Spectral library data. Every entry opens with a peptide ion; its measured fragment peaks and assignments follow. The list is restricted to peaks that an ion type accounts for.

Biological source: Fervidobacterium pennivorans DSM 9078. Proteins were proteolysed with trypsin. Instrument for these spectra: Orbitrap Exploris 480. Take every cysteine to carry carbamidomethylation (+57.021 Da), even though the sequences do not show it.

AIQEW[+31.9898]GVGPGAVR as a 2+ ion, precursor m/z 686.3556
157.1090 6 y1-H2O
157.1335 81 a2
175.1190 43 y1
185.1279 31 b2
228.1348 18 int. GAV
230.1152 8 int. QE-CO
240.1001 10 int. QE-H2O
242.1503 7 int. IQ
258.1094 22 int. QE
274.1875 10 y2
313.1886 20 b3
345.2250 7 y3
402.2493 8 y4
499.2958 33 y5
539.2967 7 y6-NH3
556.3199 100 y6
585.2816 25 y11-H2O++
585.7905 17 y11-NH3++
655.3945 10 y7
712.4086 63 y8
930.4653 29 y9
1041.5162 12 y10-H2O
1059.5205 42 y10
1170.5712 17 y11-NH3
1187.5908 22 y11
Estimated confidence: 0.90

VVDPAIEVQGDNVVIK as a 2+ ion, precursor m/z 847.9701
129.1021 15 y1-H2O
130.0866 9 y1-NH3
141.1020 16 int. PA-CO
147.1130 23 y1
169.0967 68 int. PA
171.1491 56 a2
185.0925 10 int. DP-CO
199.1440 32 b2
213.0867 24 int. DP
243.1334 7 int. IE
260.1978 18 y2
282.1799 34 int. PAI
284.1239 83 int. DPA
314.1710 38 b3
359.2647 15 y3
386.1677 9 int. GDNV
411.2242 46 b4
458.3337 7 y4
482.2633 16 b5
510.2910 17 int. PAIEV
572.3761 15 y5
595.3402 15 b6
638.3506 8 int. PAIEVQ
687.3949 7 y6
691.3902 28 y13++
724.3743 17 b7
744.4268 56 y7
823.4462 7 b8
854.4712 9 y8-H2O
855.4516 26 y8-NH3
872.4831 52 y8
971.5532 69 y9
1082.5884 10 y10-H2O
1083.5817 11 y10-NH3
1100.5945 100 y10
1213.6832 42 y11
1284.7006 18 y12
1381.7593 34 y13
1496.7888 19 y14
Estimated confidence: 0.99

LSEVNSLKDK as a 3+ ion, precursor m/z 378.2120
129.1022 100 y1-H2O
130.0863 23 y1-NH3
147.1128 40 y1
173.1283 10 a2
183.1125 6 b2-H2O
201.1231 11 b2
244.1299 4 y2-H2O
262.1396 11 y2
357.2117 4 int. LKD
390.2352 6 y3
402.2340 5 y7++
457.7509 6 y8-H2O++
590.3506 9 y5
687.3715 4 y6-NH3
704.3934 23 y6
803.4591 16 y7
Estimated confidence: 0.99